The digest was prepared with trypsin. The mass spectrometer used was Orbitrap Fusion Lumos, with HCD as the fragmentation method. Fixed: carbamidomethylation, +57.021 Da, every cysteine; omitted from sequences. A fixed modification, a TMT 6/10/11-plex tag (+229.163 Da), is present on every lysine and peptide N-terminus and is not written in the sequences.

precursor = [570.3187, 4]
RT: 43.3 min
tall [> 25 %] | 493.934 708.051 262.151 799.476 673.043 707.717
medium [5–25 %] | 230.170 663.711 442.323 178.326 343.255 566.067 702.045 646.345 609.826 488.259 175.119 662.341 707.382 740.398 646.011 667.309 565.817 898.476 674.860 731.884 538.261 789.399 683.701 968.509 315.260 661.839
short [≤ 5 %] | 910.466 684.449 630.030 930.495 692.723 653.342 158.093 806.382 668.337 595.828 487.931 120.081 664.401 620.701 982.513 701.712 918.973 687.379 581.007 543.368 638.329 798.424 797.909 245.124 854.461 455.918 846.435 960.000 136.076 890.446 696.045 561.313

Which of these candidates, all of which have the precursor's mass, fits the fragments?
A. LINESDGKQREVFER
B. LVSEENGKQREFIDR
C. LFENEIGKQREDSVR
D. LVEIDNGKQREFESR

D. b and y ions that find a matching peak: 5 for A, 8 for B, 5 for C and 20 for D.

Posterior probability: 99%
Interpreted peaks:
493.934  y10+++
262.151  y2
799.476  b5
673.043  b13+++
230.170  cleaved tag
442.323  b2
343.255  b1
566.067  parent-NH3++++
646.345  y14+++ isotope
175.119  y1
740.398  y10++
646.011  y14+++
667.309  y5
565.817  parent-H2O++++
674.860  y9-NH3++
731.884  y10-NH3++
538.261  y4
789.399  y11-NH3++
968.509  y14++
315.260  a1
910.466  y13-NH3++
684.449  b4
630.030  b12+++
158.093  y1-NH3
806.382  y6-NH3
120.081  immonium F
664.401  b8++
918.973  y13++
581.007  b11+++
543.368  a3
797.909  y11++
245.124  y2-NH3
854.461  y12++
455.918  y9+++
960.000  y14-NH3++